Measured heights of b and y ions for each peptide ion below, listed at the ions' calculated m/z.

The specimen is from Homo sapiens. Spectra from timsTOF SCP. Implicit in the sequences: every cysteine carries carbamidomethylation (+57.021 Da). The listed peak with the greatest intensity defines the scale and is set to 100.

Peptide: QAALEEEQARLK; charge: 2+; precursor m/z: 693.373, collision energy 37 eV
260.197 100 y2
271.140 72 b3
384.224 57 b4
416.298 65 y3
487.335 53 y4
615.394 44 y5
744.436 83 y6
873.479 67 y7
1002.521 50 y8
1186.643 38 y10

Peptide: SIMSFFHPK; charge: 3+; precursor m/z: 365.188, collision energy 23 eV
244.166 93 y2
381.224 52 y3
528.293 100 y4
675.361 85 y5
762.393 81 y6
893.434 97 y7

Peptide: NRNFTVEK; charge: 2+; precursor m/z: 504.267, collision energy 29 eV
271.151 36 b2
276.155 43 y2
375.224 37 y3
385.194 16 b3
476.271 18 y4
532.263 29 b4
623.340 31 y5
633.310 100 b5
732.379 21 b6
737.383 15 y6
861.421 33 b7

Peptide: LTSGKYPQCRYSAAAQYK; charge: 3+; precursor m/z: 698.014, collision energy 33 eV
310.176 40 y2
438.235 60 y3
596.301 100 b10++
609.290 56 y10++
673.320 35 y11++
803.378 43 y13++
827.904 66 b15++
891.933 63 b16++
939.452 48 y16++
973.465 17 b17++

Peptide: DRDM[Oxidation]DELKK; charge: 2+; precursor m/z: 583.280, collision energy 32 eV
387.162 100 b3
388.292 89 y3
517.334 84 y4
534.198 58 b4
649.225 29 b5
778.267 23 b6
891.351 47 b7
1019.446 47 b8

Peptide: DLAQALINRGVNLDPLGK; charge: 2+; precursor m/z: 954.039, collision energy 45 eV
300.155 58 b3
317.218 38 y3
414.271 100 y4
499.251 54 b5
529.298 79 y5
612.335 36 b6
756.425 33 y7
1151.653 26 b11

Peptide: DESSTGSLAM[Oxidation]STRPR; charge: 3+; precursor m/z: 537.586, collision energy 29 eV
245.077 28 b2
272.172 29 y2
332.109 21 b3
417.716 35 y7++
419.141 33 b4
474.258 36 y8++
517.774 54 y9++
520.189 20 b5
546.285 52 y10++
596.809 55 y11++
616.353 8 y5
640.325 29 y12++
683.841 100 y13++
748.362 35 y14++
763.388 20 y6
834.425 29 y7
1495.717 3 y14

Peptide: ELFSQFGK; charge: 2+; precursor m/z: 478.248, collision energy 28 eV
243.134 22 b2
351.203 72 y3
479.261 28 y4
566.293 100 y5
713.362 60 y6
826.446 28 y7

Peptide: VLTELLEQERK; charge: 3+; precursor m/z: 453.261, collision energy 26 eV
303.214 53 y2
345.182 67 y5++
401.725 45 y6++
432.257 82 y3
443.250 40 b4
458.267 39 y7++
522.788 54 y8++
556.334 58 b5
560.315 45 y4
573.312 100 y9++
629.854 64 y10++
689.358 57 y5
802.442 87 y6
915.526 29 y7
1044.568 45 y8

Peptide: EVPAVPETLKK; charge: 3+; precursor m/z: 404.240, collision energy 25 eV
358.221 60 y6++
388.292 30 y3
397.208 40 b4
443.274 100 y8++
489.340 64 y4
491.800 49 y9++
618.382 44 y5
715.435 21 y6
814.503 61 y7
885.540 52 y8

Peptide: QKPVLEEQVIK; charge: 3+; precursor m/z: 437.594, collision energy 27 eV
260.197 92 y2
348.208 49 b6++
359.265 63 y3
429.750 100 y7++
453.282 57 b4
487.324 39 y4
526.293 48 b9++
616.366 76 y5
695.409 72 b6
745.409 41 y6
824.451 30 b7
858.493 70 y7

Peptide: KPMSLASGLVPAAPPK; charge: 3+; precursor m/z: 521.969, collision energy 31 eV
226.155 21 b2
244.166 24 y2
290.676 19 y6++
314.678 23 b6++
341.218 94 y3
357.195 4 b3
386.705 19 b8++
412.255 42 y4
425.263 12 y9++
444.228 22 b4
483.293 27 y5
557.312 58 b5
576.826 17 b12++
580.345 100 y6
628.349 15 b6
679.414 13 y7
715.381 15 b7
772.402 46 b8
792.498 20 y8
849.519 9 y9
885.486 31 b9
984.555 11 b10